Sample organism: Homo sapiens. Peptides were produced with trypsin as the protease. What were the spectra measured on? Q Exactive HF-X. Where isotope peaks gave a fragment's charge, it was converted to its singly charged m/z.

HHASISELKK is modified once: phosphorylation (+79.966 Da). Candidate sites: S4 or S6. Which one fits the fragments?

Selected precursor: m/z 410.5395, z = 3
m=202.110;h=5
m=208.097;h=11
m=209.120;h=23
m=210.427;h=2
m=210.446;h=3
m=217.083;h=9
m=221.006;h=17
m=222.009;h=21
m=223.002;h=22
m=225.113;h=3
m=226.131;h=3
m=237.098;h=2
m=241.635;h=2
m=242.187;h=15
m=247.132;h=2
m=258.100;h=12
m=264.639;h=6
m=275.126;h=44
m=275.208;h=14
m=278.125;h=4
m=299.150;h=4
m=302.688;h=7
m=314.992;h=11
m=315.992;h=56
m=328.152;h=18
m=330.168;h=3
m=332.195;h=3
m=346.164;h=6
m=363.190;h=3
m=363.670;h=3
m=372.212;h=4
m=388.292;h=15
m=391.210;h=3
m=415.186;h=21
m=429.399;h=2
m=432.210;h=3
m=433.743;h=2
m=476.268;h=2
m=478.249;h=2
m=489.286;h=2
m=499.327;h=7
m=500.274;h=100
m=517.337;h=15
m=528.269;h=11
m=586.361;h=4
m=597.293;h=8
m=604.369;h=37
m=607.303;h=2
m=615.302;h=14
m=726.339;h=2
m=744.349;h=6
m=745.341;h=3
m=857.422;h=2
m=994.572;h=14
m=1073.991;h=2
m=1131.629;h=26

It is S4, and not S6, that fits y5++ at 302.688 and y5+ at 604.369. The answer is S4, corresponding to HHAS(ph)ISELKK.

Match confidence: 0.99
Annotated peaks: 275.126 b2+, 604.369 y5+, 415.186 b4-H3PO4+, 328.152 b3-H2O+, 388.292 y3+, 517.337 y4+, 275.208 y2+, 615.302 b6-H3PO4+, 994.572 y9-H3PO4+, 528.269 b5-H3PO4+, 208.097 b4-H3PO4++, 499.327 y4-H2O+, 302.688 y5++, 346.164 b3+, 264.639 b5-H3PO4++, 744.349 b7-H3PO4+, 586.361 y5-H2O+, 330.168 ISE internal, 857.422 b8-H3PO4+, 478.249 y8++, 247.132 a2+